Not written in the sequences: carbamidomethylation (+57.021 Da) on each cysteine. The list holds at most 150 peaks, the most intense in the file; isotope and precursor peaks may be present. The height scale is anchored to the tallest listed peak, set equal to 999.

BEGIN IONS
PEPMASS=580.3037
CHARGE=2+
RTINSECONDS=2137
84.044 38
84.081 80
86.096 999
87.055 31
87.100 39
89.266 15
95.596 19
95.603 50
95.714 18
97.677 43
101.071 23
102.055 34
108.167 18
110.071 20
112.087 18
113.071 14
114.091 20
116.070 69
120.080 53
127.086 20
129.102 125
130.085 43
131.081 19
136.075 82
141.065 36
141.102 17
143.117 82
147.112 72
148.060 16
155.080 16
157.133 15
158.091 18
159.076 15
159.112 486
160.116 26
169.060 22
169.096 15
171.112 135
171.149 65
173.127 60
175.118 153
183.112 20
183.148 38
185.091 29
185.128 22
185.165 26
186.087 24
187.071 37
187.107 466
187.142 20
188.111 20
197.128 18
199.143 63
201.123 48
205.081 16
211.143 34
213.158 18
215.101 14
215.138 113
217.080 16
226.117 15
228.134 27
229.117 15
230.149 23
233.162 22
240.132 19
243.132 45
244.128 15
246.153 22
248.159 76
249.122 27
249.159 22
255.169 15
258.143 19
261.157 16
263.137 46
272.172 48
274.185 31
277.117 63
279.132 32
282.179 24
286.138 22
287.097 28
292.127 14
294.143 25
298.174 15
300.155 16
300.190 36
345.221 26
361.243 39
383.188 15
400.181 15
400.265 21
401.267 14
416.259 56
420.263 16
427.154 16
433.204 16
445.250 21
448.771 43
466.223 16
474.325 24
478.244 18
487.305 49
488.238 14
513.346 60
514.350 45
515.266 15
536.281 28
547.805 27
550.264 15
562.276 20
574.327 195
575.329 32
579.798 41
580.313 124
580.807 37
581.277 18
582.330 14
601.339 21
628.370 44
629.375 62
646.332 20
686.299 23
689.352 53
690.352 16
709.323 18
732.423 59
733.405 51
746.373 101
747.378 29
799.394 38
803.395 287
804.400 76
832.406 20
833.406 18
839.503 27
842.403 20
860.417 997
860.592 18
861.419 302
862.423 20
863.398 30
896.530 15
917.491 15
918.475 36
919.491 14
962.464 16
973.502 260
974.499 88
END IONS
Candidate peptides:
#1 SVIGGGDSAAAVR - firm
Theoretical neutral mass: 1158.5993 Da | Precursor mass error: -5.6 ppm | Explained intensity: 60% | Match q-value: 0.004 | Observed mass: 1158.593 Da | Cleavage: one end was not made by the enzyme | Stretches of unproven order: S1-V2, S8-A9
Assigned peaks: 86.10: L/I immonium; 860.42: y10; 159.11: a2; 187.11: b2; 861.42: y10 isotope; 803.40: y9; 973.50: y11; 574.33: y6; 175.12: y1; 171.11: internal-IG; 746.37: y8; 974.50: y11 isotope; 143.12: internal-IG-CO; 804.40: y9 isotope; 416.26: y4; 689.35: y7; 87.10: L/I immonium isotope; 300.19: b3; 141.07: internal-SA-H2O; 575.33: y6 isotope; 274.19: y2; 747.38: y8 isotope; 287.10: internal-GGGD; 228.13: internal-IGG; 345.22: y3; 160.12: a2 isotope; 185.17: internal-VI-CO; 282.18: b3-H2O; 188.11: b2 isotope; 842.40: y10-H2O; 862.42: y10 2nd isotope; 131.08: internal-SA-CO; 213.16: internal-VI; 112.09: R-NH3 immonium; 478.24: y11-H2O^2+; 158.09: y1-NH3; 690.35: y7 isotope; 169.10: b2-H2O; 159.08: internal-SA

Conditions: Digestion: trypsin. Note that the data were acquired on Q Exactive Plus with HCD fragmentation.